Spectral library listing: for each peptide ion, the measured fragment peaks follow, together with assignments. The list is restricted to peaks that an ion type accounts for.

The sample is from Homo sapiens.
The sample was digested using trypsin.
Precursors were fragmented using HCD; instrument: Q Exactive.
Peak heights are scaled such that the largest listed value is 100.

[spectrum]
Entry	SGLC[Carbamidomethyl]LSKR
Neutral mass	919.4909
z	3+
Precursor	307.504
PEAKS
84.081|13 <K-NH3 immonium>
86.097|100 <L/I immonium>
117.066|15 <a2>
133.043|15 <C(cam) immonium>
143.118|30 <internal GL-CO>
145.061|9 <b2>
171.113|9 <internal GL>
175.119|28 <y1>
331.142|6 <internal GLC[Carbamidomethyl]>
332.183|31 <y5²⁺>
388.726|15 <y6²⁺>
390.246|16 <y3>
417.236|30 <y7²⁺>
503.329|23 <y4>
663.359|26 <y5>
Reliability: confident, 99%